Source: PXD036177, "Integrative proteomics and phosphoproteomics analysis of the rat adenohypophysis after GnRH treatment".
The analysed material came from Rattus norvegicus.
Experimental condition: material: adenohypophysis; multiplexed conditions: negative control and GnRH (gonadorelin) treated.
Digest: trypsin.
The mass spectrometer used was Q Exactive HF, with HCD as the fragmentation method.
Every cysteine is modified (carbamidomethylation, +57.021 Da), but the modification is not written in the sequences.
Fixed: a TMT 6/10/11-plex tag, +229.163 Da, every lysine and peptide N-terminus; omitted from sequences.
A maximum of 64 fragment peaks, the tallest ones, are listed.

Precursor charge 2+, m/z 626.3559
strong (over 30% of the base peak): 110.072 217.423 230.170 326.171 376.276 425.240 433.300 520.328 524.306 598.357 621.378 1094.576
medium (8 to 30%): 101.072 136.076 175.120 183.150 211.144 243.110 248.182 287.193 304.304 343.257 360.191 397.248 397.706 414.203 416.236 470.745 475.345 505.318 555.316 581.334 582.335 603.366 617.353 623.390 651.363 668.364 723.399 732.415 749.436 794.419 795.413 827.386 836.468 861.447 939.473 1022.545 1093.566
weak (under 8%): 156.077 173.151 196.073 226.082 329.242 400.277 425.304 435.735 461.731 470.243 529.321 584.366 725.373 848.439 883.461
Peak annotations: 376.276 -> y1 +K | 505.318 -> y2 +E | 723.399 -> y4 +SM | 836.468 -> y5 +I | 287.193 -> b1 +G | 416.236 -> b2 +E | 529.321 -> b3 +I | 617.353 -> p-H2O(2+) | 230.170 -> tag ion
Best hit: GEISMEK
Confidence: 90%
Modifications: only the fixed ones; Monoisotopic mass: 1250.6946 Da; Error: +2.1 ppm; Intensity explained: 19%; Measured neutral mass: 1250.697 Da; Residues whose order the peaks leave open: S4-M5